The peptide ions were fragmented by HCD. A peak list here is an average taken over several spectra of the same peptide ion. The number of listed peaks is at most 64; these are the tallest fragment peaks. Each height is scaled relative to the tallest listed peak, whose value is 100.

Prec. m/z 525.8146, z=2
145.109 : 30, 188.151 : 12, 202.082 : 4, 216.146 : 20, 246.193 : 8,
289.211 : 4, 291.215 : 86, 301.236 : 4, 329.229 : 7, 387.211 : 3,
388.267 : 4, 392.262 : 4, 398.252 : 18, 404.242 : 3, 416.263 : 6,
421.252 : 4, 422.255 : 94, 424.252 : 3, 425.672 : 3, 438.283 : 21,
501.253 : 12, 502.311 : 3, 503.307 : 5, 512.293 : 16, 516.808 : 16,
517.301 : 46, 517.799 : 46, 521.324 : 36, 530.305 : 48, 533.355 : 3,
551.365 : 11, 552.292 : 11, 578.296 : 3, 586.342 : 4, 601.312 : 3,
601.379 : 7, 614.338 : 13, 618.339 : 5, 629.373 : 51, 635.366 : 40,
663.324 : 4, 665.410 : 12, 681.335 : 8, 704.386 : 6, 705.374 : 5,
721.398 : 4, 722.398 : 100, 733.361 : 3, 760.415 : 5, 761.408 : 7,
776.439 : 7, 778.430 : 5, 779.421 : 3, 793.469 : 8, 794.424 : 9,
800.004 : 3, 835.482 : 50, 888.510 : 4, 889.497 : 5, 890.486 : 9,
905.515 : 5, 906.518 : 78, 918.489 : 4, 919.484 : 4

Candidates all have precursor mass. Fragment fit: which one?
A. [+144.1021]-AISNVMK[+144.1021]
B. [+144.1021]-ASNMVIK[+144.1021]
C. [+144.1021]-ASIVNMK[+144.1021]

A, peptide [+144.1021]-AISNVMK[+144.1021]. Count of matched b and y ions: 12 for A, 4 for B and 8 for C.

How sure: 0.99
Annotated peaks: 722.40 is y5, 422.26 is y2, 291.22 is y1, 629.37 is b5, 835.48 is y6, 530.31 is b4, 517.80 is p-NH3++ 13C, 517.30 is p-NH3++, 635.37 is y4, 521.32 is y3, 145.11 is intact tag, 216.15 is b1, 398.25 is b3-H2O, 516.81 is p-H2O++, 512.29 is b4-H2O, 188.15 is a1, 601.38 is a5, 329.23 is b2, 704.39 is y5-H2O, 416.26 is b3, 503.31 is y3-H2O, 760.42 is b6, 618.34 is y4-NH3, 705.37 is y5-NH3, 202.08 is int. SN, 388.27 is a3, 301.24 is a2, 502.31 is a4, 404.24 is y2-H2O